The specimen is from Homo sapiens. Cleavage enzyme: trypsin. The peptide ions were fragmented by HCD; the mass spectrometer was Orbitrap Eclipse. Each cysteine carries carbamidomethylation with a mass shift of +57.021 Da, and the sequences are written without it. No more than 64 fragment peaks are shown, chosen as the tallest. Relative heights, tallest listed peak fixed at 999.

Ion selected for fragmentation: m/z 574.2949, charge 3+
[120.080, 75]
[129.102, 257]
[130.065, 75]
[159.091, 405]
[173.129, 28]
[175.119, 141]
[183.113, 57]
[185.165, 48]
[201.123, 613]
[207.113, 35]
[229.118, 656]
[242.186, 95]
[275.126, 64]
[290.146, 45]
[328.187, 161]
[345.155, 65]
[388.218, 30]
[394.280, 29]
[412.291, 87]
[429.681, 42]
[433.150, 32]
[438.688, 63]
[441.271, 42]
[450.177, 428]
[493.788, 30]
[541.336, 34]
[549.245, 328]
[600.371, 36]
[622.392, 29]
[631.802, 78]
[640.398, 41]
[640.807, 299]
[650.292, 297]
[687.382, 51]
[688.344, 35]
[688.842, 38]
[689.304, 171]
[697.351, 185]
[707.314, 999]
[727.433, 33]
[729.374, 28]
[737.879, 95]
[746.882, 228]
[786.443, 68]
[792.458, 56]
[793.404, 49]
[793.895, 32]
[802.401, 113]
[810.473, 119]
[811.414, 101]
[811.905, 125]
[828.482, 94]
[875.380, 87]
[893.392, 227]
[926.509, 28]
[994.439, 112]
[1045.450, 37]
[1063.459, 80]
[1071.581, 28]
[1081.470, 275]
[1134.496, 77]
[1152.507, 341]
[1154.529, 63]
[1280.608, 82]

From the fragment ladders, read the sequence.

With m/z 574.2949 and charge 3+, the precursor has a neutral mass of 1719.863 Da.

For the y series, read from the C-terminus and start from water plus a proton (19.018):
y1 175.119: +156.101 = R
y2 290.146: +115.027 = D
y3 450.177: +160.031 = C(+57.02)
y4 549.245: +99.068 = V
y5 650.292: +101.047 = T
y6 707.314: +57.022 = G
y7 893.392: +186.078 = W
y8 994.439: +101.047 = T
y9 1081.470: +87.031 = S
y10 1152.507: +71.037 = A
y11 1280.608: +128.101 = K
Delta mass, final y ion to intact peptide (MH+): 440.26 = a gap, not read here

b series read N-terminus first; origin at a proton (1.007):
b2 229.118: +228.111 = tentatively D + L/I, or E + V, or M + P, order unknown
b3 328.187: +99.069 = V
b4 441.271: +113.084 = L/I
b6 640.398: +199.127 = tentatively A + K, order unknown
b7 727.433: +87.035 = S
b8 828.482: +101.049 = T
b10 1071.581: +243.099 = tentatively D + Q, or E + N, or G + W, order unknown

Sequence with mass gaps: [gap 228.111]VLKASTWGTVCDR. L stands for leucine or isoleucine, which have the same mass.

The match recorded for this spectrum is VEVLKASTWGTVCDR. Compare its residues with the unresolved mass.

- VE: calculated 228.111, observed 228.111
Calculated mass 1719.861 Da; observed 1719.863 Da.

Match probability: 99%
Peaks accounted for:
y1 175.119
y2 290.146
y3 450.177
y4 549.245
y4++ 275.126
y5 650.292
y6 707.314
y7 893.392
y8 994.439
y9 1081.470
y10 1152.507
y11 1280.608
y11++ 640.807
y12++ 697.351
y13++ 746.882
b2 229.118
b3 328.187
b4 441.271
b6 640.398
b7 727.433
b8 828.482
b10 1071.581
y3-NH3 433.150
y6-H2O 689.304
y6-H2O++ 345.155
y7-H2O 875.380
y7-NH3++ 438.688
y9-H2O 1063.459
y10-H2O 1134.496
y11-H2O++ 631.802
y12-H2O++ 688.344
y12-NH3++ 688.842
y13-H2O++ 737.879
y14-H2O++ 802.401
b6-H2O 622.392
b8-H2O 810.473
a2 201.123
int LK 242.186
int KAST 388.218
int VLKA 412.291
W immonium 159.091